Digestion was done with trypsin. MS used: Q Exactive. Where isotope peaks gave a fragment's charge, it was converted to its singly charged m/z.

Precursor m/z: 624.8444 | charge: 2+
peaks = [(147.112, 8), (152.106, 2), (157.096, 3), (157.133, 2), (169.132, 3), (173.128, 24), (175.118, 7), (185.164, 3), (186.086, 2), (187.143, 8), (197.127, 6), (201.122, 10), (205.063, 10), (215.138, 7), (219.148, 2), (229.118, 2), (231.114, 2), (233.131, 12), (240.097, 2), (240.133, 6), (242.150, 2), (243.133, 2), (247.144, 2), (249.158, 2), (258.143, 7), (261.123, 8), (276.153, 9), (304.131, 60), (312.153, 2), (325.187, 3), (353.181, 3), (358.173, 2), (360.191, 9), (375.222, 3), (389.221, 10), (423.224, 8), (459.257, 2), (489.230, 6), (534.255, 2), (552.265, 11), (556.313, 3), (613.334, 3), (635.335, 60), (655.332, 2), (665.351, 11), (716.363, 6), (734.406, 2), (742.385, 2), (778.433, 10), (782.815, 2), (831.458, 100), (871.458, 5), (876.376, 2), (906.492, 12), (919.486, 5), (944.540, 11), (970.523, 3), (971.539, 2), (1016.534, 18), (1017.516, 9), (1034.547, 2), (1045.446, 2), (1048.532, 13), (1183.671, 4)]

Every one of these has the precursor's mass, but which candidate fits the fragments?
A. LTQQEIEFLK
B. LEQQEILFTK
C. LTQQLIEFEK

C, i.e. LTQQLIEFEK.

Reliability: very strong, 99%
Labelled peaks: y1 147.112, a2 187.143, b2-H2O 197.127, b2 215.138, y2-H2O 258.143, y2 276.153, b3-H2O 325.187, int. TQQ 358.173, y3 423.224, y4-H2O 534.255, y4 552.265, y5 665.351, y6 778.433, y7 906.492, y8-H2O 1016.534, y8-NH3 1017.516, y8 1034.547